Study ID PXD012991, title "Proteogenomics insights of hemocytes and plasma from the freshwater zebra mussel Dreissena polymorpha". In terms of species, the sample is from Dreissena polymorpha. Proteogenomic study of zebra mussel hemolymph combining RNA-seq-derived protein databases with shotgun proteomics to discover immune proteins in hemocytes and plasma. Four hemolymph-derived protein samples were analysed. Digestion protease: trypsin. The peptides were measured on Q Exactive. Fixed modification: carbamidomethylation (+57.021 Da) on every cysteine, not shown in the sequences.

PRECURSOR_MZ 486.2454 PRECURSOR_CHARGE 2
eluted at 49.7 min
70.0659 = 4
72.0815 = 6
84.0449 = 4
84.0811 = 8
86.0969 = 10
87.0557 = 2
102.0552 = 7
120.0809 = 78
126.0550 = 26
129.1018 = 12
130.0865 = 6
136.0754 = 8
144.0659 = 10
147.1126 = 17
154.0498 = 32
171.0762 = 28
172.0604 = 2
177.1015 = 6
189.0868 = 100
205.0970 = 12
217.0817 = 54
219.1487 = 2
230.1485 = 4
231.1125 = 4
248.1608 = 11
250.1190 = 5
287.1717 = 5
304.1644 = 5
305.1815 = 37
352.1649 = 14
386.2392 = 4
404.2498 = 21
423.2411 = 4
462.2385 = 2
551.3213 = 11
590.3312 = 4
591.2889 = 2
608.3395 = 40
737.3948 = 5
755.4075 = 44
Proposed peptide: SEFGFVGTK
Posterior probability: 0.99
Next best: none close
Chemical formula: C45H66N10O14
Intensity explained: 78%
Bond coverage: 7 of 8
From protein: Fascin (DPMN_023724, A0A9D4LMM8)
Position in protein: 392-400
Organism: Dreissena polymorpha
Neutral mass: 970.476 Da
Order taken from the database: S1-E2
Fragment matches: imm. V = 72.0815, imm. E-18 = 84.0449, imm. K-17 = 84.0811, imm. E = 102.0552, imm. F = 120.0809, y1-18 = 129.1018, y1-17 = 130.0865, y1 = 147.1126, int FG-28 = 177.1015, a2 = 189.0868, int FG = 205.0970, b2 = 217.0817, y2-18 = 230.1485, y2 = 248.1608, y3-18 = 287.1717, int GFV = 304.1644, y3 = 305.1815, int FGF = 352.1649, y4-18 = 386.2392, y4 = 404.2498, y5 = 551.3213, y6-18 = 590.3312, y6 = 608.3395, y7-18 = 737.3948, y7 = 755.4075